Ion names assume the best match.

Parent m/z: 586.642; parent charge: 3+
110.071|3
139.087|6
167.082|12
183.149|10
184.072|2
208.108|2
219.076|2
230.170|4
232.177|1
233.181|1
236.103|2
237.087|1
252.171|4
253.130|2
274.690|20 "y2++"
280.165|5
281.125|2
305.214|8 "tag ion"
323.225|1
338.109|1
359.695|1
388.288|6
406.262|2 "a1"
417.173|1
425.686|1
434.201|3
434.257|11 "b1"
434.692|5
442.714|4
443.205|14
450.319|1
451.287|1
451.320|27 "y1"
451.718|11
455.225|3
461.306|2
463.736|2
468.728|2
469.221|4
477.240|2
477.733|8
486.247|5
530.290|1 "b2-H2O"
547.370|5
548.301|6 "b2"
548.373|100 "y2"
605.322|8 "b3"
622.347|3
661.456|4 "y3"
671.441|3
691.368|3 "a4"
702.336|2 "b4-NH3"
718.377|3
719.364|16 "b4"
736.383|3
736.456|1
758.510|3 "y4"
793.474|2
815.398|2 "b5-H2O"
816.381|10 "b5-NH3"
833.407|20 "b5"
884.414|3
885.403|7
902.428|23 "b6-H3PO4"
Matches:
1. (+304.21)-ENGNNS(+79.97)PLPK(+304.21) [confident, 99%]
PTMs: a TMTpro tag on the N-terminus, phosphorylation on S6 and a TMTpro tag on K10
Monoisotopic mass: 1756.9006 Da
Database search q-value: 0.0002
Source protein: Protein FAM117B (FAM117B, Q6P1L5)
Taxon: Homo sapiens
Neutral mass: 1756.904 Da
Order not fixed by the main ion series: none

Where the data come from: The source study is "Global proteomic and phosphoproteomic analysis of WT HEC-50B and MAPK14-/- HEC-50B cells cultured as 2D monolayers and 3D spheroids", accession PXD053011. Species of origin: Homo sapiens. Enzyme used for proteolysis: trypsin. Which instrument and fragmentation? Orbitrap Exploris 480 and HCD.